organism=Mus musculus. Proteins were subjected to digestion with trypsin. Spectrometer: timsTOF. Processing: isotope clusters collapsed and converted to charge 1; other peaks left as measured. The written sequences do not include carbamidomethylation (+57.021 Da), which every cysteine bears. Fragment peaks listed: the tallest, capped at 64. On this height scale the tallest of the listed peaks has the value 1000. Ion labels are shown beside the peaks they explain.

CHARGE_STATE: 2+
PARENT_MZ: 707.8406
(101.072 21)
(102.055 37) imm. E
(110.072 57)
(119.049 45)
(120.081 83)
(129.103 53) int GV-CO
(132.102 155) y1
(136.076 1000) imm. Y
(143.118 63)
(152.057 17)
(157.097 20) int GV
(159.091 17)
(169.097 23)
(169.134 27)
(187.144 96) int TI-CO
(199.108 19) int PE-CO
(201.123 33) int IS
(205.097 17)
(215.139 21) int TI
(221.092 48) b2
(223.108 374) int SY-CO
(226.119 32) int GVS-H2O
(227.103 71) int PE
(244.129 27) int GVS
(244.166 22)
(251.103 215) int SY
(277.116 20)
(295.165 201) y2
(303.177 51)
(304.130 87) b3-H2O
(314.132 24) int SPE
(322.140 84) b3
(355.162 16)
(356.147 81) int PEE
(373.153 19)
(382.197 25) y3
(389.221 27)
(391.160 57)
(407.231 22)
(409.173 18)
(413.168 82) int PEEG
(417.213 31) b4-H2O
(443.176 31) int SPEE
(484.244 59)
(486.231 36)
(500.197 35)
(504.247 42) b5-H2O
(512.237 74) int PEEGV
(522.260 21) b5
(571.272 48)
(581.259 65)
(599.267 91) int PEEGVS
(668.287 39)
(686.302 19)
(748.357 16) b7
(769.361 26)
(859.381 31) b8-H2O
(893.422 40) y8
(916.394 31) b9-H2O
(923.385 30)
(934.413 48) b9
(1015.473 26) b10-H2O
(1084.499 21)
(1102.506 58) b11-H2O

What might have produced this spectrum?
{"YGTISPEEGVSYL": "99%"}

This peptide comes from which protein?
Secretogranin-3 (Scg3, P47867), residues 319 to 331.

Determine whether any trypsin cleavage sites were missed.
None present.